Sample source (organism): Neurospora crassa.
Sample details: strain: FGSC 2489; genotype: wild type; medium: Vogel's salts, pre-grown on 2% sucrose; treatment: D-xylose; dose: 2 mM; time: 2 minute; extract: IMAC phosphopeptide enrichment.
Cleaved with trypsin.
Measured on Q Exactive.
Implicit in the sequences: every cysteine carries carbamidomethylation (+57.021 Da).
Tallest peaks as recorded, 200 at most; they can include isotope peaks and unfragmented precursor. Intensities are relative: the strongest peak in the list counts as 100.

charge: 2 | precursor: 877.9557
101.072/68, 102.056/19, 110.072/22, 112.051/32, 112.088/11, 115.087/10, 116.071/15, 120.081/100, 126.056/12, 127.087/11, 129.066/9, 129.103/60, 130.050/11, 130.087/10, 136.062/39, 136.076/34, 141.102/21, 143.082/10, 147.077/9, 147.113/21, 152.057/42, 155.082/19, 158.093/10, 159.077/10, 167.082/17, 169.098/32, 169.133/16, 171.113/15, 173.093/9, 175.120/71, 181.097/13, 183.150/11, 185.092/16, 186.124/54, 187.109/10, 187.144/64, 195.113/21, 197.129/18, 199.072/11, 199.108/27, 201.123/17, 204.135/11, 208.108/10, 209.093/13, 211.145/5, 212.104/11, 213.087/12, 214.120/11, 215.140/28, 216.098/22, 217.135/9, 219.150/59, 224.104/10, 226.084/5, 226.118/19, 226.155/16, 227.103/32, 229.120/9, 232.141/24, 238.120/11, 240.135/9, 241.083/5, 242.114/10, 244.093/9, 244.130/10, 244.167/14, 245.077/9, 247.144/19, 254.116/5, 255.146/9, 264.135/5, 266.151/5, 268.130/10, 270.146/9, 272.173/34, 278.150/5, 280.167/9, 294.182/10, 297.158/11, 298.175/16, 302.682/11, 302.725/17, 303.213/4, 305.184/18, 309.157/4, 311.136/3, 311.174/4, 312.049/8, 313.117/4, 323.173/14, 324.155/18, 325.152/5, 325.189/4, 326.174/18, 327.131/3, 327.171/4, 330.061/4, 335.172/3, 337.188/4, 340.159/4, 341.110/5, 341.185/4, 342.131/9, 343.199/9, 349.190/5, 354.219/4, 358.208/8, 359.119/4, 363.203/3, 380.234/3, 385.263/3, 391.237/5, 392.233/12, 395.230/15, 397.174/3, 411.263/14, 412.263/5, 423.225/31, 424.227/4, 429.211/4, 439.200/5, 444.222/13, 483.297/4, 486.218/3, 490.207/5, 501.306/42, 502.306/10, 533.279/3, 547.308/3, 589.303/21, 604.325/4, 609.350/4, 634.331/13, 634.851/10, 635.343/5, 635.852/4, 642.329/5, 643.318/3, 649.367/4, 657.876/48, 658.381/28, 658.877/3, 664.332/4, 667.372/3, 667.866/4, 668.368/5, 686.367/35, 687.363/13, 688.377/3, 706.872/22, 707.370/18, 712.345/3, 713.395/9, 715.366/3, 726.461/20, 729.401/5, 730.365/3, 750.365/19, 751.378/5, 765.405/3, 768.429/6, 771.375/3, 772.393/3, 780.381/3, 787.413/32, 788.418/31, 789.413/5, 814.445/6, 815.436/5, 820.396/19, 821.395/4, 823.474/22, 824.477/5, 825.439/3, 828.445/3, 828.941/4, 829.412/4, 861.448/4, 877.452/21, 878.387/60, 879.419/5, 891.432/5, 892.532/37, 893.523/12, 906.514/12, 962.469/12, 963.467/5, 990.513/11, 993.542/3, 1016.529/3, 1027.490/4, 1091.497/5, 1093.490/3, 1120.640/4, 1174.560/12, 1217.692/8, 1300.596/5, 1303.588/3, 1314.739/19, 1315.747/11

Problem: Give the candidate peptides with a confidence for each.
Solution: TLQPPEVPS(+79.97)PKPVTGK - firm

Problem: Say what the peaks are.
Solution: 101.07 [immonium Q], 102.06 [immonium E], 129.10 [y1-H2O], 130.09 [y1-NH3], 147.11 [y1], 186.12 [y2-H2O], 187.11 [y2-NH3], 187.14 [a2], 197.13 [b2-H2O], 204.14 [y2], 215.14 [b2], 305.18 [y3], 323.17 [int. QPP], 324.16 [int. PPE], 325.19 [b3-H2O], 326.17 [b3-NH3], 343.20 [b3], 423.23 [b4-NH3], 424.23 [b4-NH3+i], 483.30 [y5-H2O], 490.21 [int. PS(+79.97)PK], 501.31 [y5], 502.31 [y5+i], 609.35 [y12-H3PO4^2], 657.88 [y13-H3PO4^2], 658.38 [y13-H3PO4^2+i], 658.88 [y13-H3PO4^2+2i], 706.87 [y13^2], 707.37 [y13^2+i], 726.46 [y7], 892.53 [y9-H3PO4], 990.51 [y9], 1120.64 [y11-H3PO4], 1217.69 [y12-H3PO4], 1314.74 [y13-H3PO4], 1315.75 [y13-H3PO4+i]

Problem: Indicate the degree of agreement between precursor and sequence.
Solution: With a calculated m/z of 877.9581, the error comes to -2.7 ppm.

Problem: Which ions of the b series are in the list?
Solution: b2 and b3.

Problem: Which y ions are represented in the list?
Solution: y1, y2, y3, y5, y7, y9 and y13.